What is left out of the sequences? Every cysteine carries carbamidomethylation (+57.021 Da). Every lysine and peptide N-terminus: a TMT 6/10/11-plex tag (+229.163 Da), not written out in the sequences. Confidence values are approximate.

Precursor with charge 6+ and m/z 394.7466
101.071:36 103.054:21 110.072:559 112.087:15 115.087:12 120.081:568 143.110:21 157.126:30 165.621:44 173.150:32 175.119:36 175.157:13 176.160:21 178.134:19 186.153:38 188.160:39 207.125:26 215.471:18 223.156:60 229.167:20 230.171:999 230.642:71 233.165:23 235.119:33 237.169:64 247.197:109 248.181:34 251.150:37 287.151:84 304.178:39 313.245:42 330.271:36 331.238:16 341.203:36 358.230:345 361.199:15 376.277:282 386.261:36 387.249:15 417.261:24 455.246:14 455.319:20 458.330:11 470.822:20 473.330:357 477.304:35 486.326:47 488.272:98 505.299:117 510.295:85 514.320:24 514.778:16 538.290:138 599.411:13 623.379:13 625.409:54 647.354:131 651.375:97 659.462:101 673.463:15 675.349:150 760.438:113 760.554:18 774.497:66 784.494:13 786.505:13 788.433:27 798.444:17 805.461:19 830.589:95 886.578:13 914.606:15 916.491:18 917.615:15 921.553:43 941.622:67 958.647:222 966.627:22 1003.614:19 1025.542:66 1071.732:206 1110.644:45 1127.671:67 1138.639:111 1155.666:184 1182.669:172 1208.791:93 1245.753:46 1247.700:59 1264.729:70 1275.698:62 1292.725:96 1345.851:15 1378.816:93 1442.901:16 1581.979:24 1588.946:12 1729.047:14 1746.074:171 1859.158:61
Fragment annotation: imm(Q) at 101.071, imm(H) at 110.072, imm(R-NH3) at 112.087, imm(F) at 120.081, PH-CO internal at 207.125, HI-CO internal at 223.156, cleaved tag at 230.171, PH internal at 235.119, y2++ at 237.169, HI internal at 251.150, FR internal at 304.178, b1 at 358.230, y1 at 376.277, LFR internal at 417.261, y2-H2O at 455.319, QK-CO internal at 458.330, y2 at 473.330, a2 at 477.304, QK internal at 486.326, b2-NH3 at 488.272, b2 at 505.299, FRPH internal at 538.290, IQK internal at 599.411, y3 at 830.589, b5 at 921.553, y4-NH3 at 941.622, y4 at 958.647, y12++ at 1003.614, y5 at 1071.732, a7 at 1127.671, b7-NH3 at 1138.639, b7 at 1155.666, y6 at 1208.791, a8 at 1264.729, b8-NH3 at 1275.698, b8 at 1292.725, y7 at 1345.851, y8 at 1442.901, y9-NH3 at 1581.979, y10-NH3 at 1729.047, y10 at 1746.074, y11 at 1859.158
Matches:
1) QFLFRPHHIQKPK 99%
Molecular formula: C104[13C]12H182N27[15N]3O22
Intensity explained: 69%
From protein: Ubiquitin-like modifier-activating enzyme 6 (UBA6, A0AVT1)
Precursor neutral mass: 2362.436 Da
Order not shown by the fragments: F4-R5

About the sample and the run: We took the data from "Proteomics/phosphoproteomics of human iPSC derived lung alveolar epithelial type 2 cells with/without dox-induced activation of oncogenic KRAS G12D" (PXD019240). The sample under study is from Homo sapiens. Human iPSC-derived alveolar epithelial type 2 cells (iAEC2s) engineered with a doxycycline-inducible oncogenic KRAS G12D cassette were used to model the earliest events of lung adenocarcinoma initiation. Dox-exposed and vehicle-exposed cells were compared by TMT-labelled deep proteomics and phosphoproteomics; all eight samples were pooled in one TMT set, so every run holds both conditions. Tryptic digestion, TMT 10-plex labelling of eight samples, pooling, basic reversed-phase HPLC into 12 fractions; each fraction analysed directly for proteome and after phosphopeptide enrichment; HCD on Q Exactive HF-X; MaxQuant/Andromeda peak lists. Protein digestion was performed with trypsin. The spectra were recorded on Q Exactive HF-X. Fragment m/z values are singly charged equivalents where a charge could be assigned, and as recorded otherwise.